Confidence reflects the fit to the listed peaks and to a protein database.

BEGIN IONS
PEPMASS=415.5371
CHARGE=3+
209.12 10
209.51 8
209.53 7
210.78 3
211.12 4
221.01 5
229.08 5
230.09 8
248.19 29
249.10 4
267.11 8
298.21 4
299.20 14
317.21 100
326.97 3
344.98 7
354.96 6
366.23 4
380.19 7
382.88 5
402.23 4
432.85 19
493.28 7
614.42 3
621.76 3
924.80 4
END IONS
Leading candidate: HEIIHT(ph)GEK(+4)P
Confidence: tentative
Precursor neutral mass: 1243.589 Da
Assigned peaks:
* 209.12 = y(4)-NH3++
* 248.19 = y(2)
* 249.10 = b(2)-H2O
* 267.11 = b(2)
* 380.19 = b(3)
* 382.88 = p-H3PO4+++
* 493.28 = b(4)

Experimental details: Species sampled: Homo sapiens. The peptides result from digestion with trypsin. The instrument was Q Exactive HF-X. Fragments with a clear isotope pattern were recalculated as singly charged ions.